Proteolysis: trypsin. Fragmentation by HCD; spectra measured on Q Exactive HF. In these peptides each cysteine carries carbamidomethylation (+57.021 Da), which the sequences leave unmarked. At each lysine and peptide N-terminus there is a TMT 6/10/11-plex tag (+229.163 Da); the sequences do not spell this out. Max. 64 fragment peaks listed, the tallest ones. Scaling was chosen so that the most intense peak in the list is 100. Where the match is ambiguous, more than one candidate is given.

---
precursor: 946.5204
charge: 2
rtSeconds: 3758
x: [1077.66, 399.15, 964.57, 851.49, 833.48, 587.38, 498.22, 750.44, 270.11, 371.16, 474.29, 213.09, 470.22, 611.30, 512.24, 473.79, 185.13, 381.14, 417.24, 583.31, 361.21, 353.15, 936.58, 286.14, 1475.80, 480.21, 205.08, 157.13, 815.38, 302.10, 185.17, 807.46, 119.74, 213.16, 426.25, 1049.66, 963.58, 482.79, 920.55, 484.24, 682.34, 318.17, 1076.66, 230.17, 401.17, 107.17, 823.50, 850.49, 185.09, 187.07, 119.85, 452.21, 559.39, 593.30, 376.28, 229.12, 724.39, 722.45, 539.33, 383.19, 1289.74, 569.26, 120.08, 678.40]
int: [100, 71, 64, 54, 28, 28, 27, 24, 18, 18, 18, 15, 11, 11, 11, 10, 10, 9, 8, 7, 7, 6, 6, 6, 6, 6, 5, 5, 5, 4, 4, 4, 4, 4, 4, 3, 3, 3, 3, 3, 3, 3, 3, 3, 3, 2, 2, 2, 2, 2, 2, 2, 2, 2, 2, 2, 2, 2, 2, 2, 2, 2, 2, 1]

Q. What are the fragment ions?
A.
y2: 205.08
y3: 318.17
y8: 815.38
b1: 361.21
b2: 474.29
b3: 587.38
b4: 750.44
b5: 851.49
b6: 964.57
b7: 1077.66
b9: 1289.74
b11: 1475.80
y2-H2O: 187.07
b5-H2O: 833.48
a3: 559.39
a4: 722.45
a5: 823.50
a6: 936.58
a7: 1049.66
internal IA-CO: 157.13
internal PD-CO: 185.09
internal IA: 185.13
internal VI-CO: 185.17
internal PD: 213.09
internal VI: 213.16
internal EV: 229.12
internal PDG: 270.11
internal GEV: 286.14
internal DGE: 302.10
internal LPDG: 383.19
internal PDGE: 399.15
internal DGEV: 401.17
internal PDGEV: 498.22
internal PDGEVI: 611.30
cleaved tag: 230.17

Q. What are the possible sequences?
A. MLIYTILPDGEVIAD (0.99)

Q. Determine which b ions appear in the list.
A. b1, b2, b3, b4, b5, b6, b7, b9 and b11.

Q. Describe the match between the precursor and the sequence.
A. +2.5 ppm, based on a calculated m/z of 946.5180.